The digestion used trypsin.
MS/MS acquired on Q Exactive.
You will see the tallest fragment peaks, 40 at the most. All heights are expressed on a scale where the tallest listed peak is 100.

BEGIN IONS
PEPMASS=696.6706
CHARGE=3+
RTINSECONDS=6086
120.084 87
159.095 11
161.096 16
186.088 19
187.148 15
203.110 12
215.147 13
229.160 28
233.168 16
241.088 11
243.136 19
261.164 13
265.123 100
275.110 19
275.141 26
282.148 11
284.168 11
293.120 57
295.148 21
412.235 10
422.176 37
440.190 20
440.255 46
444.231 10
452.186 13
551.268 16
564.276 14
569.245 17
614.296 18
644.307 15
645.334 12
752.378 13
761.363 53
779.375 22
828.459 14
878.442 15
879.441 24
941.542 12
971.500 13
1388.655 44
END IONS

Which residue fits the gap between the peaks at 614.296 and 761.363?
Gap 147.067: phenylalanine (F), residue mass 147.068.

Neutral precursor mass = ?
2086.990 Da, from (m/z − 1.00728) × 3.

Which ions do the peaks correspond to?
120.084  F immonium
233.168  int. FL-CO
261.164  int. FL
265.123  a2
275.110  b2-H2O
293.120  b2
295.148  int. FF
412.235  y3
422.176  b3-H2O
440.190  b3
569.245  b4-H2O
614.296  y5
644.307  y11++
761.363  y6
971.500  y8
1388.655  y12

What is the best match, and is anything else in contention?
* EYFFLTSDNPIFSDHQK: almost certain, 99%

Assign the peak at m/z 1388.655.
m/z 1388.655: y12, the last 12 residues (TSDNPIFSDHQK), charge 1+.

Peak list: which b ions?
b2 and b3.